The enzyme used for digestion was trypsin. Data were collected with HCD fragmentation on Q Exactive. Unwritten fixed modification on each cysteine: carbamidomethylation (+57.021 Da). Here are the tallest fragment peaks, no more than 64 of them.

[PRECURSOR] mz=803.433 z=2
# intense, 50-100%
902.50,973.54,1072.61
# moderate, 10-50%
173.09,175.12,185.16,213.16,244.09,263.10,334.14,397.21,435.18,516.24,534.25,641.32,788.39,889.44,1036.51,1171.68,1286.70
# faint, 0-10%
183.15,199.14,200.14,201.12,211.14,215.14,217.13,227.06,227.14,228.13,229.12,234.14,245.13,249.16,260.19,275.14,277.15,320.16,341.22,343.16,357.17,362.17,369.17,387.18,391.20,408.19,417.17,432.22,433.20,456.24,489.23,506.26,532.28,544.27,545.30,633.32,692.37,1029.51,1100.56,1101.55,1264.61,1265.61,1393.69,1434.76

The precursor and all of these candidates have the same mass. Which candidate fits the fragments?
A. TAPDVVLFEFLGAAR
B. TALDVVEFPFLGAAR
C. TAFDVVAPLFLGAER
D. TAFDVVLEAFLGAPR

C
Matching the b and y ions to the spectrum gives 2 for A, 2 for B, 14 for C and 10 for D.

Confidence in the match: 99%
Assigned peaks: 173.09 [b2], 175.12 [y1], 183.15 [internal PL-CO], 199.14 [internal VV], 211.14 [internal PL], 263.10 [internal FD], 320.16 [b3], 334.14 [internal AFD], 362.17 [internal FDV], 417.17 [b4-H2O], 432.22 [y4], 433.20 [internal AFDV], 435.18 [b4], 506.26 [a5], 516.24 [b5-H2O], 534.25 [b5], 545.30 [y5], 633.32 [b6], 692.37 [y6], 902.50 [y8], 973.54 [y9], 1072.61 [y10], 1171.68 [y11], 1286.70 [y12]